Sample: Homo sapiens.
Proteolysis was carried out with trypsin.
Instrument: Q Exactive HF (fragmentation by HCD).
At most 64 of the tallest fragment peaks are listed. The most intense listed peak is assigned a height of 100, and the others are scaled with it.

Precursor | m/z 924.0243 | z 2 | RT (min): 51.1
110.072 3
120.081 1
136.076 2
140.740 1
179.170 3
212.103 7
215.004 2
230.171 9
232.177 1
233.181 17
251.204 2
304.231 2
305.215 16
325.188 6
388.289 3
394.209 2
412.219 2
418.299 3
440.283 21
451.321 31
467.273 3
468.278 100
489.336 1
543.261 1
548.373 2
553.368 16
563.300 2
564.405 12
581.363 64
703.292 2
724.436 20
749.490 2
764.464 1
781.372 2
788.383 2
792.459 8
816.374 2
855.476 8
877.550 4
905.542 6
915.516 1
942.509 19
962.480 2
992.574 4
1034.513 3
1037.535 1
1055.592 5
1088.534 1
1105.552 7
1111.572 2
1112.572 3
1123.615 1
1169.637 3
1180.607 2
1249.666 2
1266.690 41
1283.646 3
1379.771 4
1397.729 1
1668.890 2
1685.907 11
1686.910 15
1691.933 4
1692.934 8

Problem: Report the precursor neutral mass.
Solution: The m/z less the proton mass (1.00728), all multiplied by 2, is 1846.034 Da.

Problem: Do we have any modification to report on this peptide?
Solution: Yes, specifically a TMTpro tag on the N-terminus, carbamidomethylation on C8 and a TMTpro tag on K10.

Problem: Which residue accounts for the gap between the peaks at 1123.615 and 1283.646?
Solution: Observed 160.031, residue mass 160.031, matched to cysteine (C) with carbamidomethylation.

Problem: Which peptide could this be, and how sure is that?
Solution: [+304.2071]-YIPNISMC[+57.0215]LK[+304.2071] (high, 99%)

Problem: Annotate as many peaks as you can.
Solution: 468.278 is b1, 581.363 is b2, 1266.690 is y8, 451.321 is y1, 440.283 is a1, 724.436 is y3, 942.509 is y5, 553.368 is a2, 305.215 is cleaved tag, 564.405 is y2, 792.459 is b4, 855.476 is y4, 212.103 is internal PN, 325.188 is internal IPN, 905.542 is b5, 1055.592 is y6, 1379.771 is y9, 992.574 is b6, 877.550 is a5, 1169.637 is y7, 1283.646 is b8, 412.219 is internal PNIS, 703.292 is internal PNISMC[+57.0215], 1249.666 is y8-NH3, 136.076 is imm(Y), 764.464 is a4, 1123.615 is b7, 915.516 is precursor-NH3²⁺, 543.261 is internal PNISM

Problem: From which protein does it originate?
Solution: Condensin-2 complex subunit D3 (NCAPD3, P42695), residues 979 to 988.

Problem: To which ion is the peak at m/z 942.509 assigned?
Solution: Identity of m/z 942.509: y5 - the last 5 residues (SMCLK), charge 1+.

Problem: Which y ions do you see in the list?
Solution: y1, y2, y3, y4, y5, y6, y7, y8 and y9.